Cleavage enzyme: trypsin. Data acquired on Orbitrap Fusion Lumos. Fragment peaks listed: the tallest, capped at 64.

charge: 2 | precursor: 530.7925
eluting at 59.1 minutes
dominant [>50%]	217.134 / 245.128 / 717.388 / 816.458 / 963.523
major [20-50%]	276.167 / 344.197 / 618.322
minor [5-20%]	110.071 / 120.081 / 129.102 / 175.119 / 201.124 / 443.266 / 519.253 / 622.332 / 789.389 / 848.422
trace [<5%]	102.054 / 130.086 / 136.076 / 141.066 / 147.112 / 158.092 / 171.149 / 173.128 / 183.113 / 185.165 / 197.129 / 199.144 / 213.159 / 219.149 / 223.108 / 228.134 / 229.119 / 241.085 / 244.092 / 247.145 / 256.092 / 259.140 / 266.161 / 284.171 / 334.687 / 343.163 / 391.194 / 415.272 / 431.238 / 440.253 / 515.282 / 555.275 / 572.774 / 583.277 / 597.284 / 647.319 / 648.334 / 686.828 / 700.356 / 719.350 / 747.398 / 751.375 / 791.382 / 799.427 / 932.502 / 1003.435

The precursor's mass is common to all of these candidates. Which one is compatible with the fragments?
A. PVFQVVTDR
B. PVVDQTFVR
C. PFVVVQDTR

Answer: C (PFVVVQDTR). Matched b and y fragment ions: 6 for A, 3 for B and 11 for C.

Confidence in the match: 0.99
Peak identities: Imm-F (120.081), y1-NH3 (158.092), VV-CO internal (171.149), y1 (175.119), VV internal (199.144), a2 (217.134), FV-CO internal (219.149), VQ internal (228.134), QD internal (244.092), b2 (245.128), FV internal (247.145), y2-NH3 (259.140), y2 (276.167), VQD internal (343.163), b3 (344.197), y3 (391.194), a4 (415.272), b4 (443.266), y4 (519.253), y5 (618.322), y6-NH3 (700.356), y6 (717.388), y7-NH3 (799.427), y7 (816.458), y8 (963.523)